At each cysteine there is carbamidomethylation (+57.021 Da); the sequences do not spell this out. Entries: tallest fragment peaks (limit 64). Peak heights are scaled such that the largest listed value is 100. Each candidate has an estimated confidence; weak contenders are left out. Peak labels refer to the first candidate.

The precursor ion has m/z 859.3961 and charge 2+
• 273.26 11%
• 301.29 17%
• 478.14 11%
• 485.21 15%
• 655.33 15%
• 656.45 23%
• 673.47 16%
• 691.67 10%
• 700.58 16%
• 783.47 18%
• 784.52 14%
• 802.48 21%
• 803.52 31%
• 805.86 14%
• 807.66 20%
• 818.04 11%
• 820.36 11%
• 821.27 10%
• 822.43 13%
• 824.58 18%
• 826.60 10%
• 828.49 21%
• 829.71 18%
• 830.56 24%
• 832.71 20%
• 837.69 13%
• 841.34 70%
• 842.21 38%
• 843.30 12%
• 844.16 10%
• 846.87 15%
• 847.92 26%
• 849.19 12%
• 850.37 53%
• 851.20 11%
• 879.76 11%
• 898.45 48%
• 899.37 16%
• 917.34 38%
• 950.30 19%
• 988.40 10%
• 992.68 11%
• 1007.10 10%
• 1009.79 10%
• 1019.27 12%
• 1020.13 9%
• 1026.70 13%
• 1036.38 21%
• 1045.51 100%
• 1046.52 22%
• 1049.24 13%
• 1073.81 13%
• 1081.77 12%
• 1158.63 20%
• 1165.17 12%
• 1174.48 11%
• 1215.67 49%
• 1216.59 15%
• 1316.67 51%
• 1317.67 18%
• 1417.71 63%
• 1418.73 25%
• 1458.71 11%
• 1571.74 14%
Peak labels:
* 783.47 = y6
* 898.45 = y7
* 1045.51 = y8
* 1158.63 = y9
* 1215.67 = y10
* 1316.67 = y11
* 1417.71 = y12
* 301.29 = b2
* 673.47 = b6
* 820.36 = b7
* 1458.71 = b12
* 1571.74 = b13
* 485.21 = b4-H2O
* 655.33 = b6-H2O
* 656.45 = b6-NH3
* 273.26 = a2
* 802.48 = b7-H2O or y13++
* 850.37 = prec-H2O++
* 899.37 = y7 M+1
* 1046.52 = y8 M+1
* 1216.59 = y10 M+1
* 1317.67 = y11 M+1
* 1418.73 = y12 M+1
Match: NWTTGLFDCFTDIK (very high)
Intensity explained: 48%
Bonds covered: 9 of 13
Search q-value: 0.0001
Observed mass: 1716.778 Da
Stretches of unproven order: N1-W2, C9-D12

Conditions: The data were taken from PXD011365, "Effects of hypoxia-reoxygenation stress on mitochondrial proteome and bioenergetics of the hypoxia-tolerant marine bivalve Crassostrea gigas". The analysed material came from Magallana gigas. Conditions of this sample: material: gill mitochondria; extract: phosphoprotein-enriched mitochondrial proteins. The sample was digested using trypsin. Fragmentation was carried out by CID. MS2 resolution: low (0.5 m/z tolerance).